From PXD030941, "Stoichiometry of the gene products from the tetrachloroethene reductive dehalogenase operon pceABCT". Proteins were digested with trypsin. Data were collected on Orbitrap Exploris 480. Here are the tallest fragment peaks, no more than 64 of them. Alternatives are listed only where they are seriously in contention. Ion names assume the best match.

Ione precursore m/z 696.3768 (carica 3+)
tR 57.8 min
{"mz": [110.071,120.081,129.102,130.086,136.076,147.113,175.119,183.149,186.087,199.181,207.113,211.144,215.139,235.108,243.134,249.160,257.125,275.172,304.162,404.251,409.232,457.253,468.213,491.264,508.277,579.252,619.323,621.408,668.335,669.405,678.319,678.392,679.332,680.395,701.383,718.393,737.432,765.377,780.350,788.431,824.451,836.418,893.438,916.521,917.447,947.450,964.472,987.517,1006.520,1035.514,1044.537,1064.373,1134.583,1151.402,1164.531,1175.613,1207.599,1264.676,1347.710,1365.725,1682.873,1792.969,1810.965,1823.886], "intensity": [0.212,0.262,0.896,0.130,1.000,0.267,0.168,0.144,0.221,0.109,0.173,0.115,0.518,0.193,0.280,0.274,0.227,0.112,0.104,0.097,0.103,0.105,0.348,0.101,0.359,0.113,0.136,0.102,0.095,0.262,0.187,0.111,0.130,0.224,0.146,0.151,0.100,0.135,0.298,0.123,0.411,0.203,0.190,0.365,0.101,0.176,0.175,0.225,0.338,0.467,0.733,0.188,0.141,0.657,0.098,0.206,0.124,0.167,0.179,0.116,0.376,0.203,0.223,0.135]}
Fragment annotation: 147.113 -> y1 | 508.277 -> y4 | 1682.873 -> y15 | 1810.965 -> y16 | 129.102 -> y1-H2O | 130.086 -> y1-NH3 | 1792.969 -> y16-H2O | 249.160 -> a2 | 110.071 -> Imm-H | 136.076 -> Imm-Y
Best candidate: YIKPILDEVSNHGIPTYK
Estimated probability: 0.90
Modifications: none; Formula: C97H151N23O28; Calculated mass: 2086.1099 Da; Precursor error: -0.6 ppm; Matched intensity: 26%; Cleavages seen: 4 of 17; Residues whose order the peaks leave open: Y1-I2, P4-I14, P15-Y17
Probable second peptide in the scan: AGGAVAQAFDQIDK (2+), giving 186.087 -> b3 | 257.125 -> b4 | 765.377 -> y6 | 836.418 -> y7 | 964.472 -> y8 | 1035.514 -> y9 | 1134.583 -> y10